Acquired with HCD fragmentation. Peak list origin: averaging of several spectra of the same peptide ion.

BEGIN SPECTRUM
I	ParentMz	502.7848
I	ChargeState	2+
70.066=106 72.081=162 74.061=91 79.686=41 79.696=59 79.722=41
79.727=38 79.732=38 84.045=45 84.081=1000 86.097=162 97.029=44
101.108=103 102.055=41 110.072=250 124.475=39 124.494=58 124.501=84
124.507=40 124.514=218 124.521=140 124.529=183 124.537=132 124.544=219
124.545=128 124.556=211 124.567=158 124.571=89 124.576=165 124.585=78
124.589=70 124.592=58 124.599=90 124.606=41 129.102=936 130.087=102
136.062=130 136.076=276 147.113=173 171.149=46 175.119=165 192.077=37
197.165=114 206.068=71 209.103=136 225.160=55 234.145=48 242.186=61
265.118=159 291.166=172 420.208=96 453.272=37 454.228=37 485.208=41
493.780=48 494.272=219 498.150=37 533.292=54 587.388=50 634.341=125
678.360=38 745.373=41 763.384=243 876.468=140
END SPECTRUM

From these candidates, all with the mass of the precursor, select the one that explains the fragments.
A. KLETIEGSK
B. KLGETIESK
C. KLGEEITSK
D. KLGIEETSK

A

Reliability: secure, 99%
Ion assignments:
* 147.113 = y1
* 234.145 = y2
* 291.166 = y3
* 420.208 = y4
* 533.292 = y5
* 634.341 = y6
* 763.384 = y7
* 876.468 = y8
* 242.186 = b2
* 129.102 = y1-H2O
* 130.087 = y1-NH3
* 745.373 = y7-H2O
* 225.160 = b2-NH3
* 101.108 = a1
* 493.780 = prec-H2O 2+
* 494.272 = prec-NH3 2+
* 74.061 = immonium T
* 84.045 = immonium E-H2O
* 84.081 = immonium K-NH3
* 86.097 = immonium L/I
* 102.055 = immonium E